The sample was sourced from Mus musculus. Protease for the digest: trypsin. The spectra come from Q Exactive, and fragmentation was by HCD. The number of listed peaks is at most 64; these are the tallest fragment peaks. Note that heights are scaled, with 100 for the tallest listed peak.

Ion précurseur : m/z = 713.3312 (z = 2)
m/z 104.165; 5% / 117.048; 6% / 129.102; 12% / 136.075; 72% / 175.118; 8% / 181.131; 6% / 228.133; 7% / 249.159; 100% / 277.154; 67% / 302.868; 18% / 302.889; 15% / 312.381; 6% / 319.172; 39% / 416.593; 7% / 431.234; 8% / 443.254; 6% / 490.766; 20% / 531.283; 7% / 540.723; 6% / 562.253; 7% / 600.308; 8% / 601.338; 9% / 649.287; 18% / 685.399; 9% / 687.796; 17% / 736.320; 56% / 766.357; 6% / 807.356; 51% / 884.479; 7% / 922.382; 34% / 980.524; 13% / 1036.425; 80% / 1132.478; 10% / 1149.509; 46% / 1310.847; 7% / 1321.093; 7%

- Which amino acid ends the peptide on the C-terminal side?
  R, that is, arginine.

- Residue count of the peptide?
  Number of residues: 13.

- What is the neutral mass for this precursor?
  1424.648 Da, calculated as (m/z − 1.00728) × 2.

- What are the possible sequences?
  1) LYINDASSQDSGR [0.99]

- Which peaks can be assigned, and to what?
    249.16 a2+
  1036.43 y10+
  136.08 imm(Y)
  277.15 b2+
  736.32 y7+
  807.36 y8+
  1149.51 y11+
  319.17 y3+
  922.38 y9+
  649.29 y6+
  1132.48 y11-NH3+
  175.12 y1+
  562.25 y5+
  228.13 internal-IN

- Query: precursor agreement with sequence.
  Theoretical m/z = 713.3339, thus error = -3.7 ppm.

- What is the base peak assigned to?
  You are looking at a2+ at m/z 249.159, which corresponds to the first 2 residues (LY), charge 1+, minus CO.